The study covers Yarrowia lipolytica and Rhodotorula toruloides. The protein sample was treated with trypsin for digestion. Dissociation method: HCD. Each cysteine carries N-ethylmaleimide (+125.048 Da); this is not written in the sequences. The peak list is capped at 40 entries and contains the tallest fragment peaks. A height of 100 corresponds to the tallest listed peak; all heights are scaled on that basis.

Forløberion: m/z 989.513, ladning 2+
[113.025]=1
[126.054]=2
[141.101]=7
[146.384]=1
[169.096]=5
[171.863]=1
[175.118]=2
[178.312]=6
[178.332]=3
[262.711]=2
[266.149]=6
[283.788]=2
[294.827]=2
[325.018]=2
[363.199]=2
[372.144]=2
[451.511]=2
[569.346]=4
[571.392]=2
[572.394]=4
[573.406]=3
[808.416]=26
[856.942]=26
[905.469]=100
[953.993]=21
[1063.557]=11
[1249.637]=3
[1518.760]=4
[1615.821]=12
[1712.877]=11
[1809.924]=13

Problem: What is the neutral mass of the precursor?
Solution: 1977.011 Da [(m/z − 1.00728) × 2].

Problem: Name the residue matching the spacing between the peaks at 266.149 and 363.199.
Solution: A residue mass of 97.053, that of proline (P), matches the observed gap of 97.050.

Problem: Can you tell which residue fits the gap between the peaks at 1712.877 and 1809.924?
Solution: Observed difference: 97.047. Matching residue: proline (P). Residue mass: 97.053.

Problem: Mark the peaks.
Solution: {"175.118": "y_1", "569.346": "y_5", "1063.557": "y_9", "1249.637": "y_10", "1518.760": "y_13", "1615.821": "y_14", "808.416": "y_14 2+", "1712.877": "y_15", "856.942": "y_15 2+", "1809.924": "y_16", "905.469": "y_16 2+", "953.993": "y_17 2+", "169.096": "b_2", "266.149": "b_3", "363.199": "b_4", "141.101": "a_2"}

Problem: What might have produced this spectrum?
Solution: APPPPPTAWPAYYPPSLR
Estimated probability: 0.99

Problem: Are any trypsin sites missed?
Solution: No.

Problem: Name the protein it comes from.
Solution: Uncharacterized protein (AAT19DRAFT_15502, A0A2T0A7G1, Rhodotorula toruloides), residues 6 to 23; number of other genes with the same peptide: 1.

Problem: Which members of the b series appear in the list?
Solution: b2, b3 and b4.

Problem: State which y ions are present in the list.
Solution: y1, y5, y9, y10, y13, y14, y15, y16 and y17.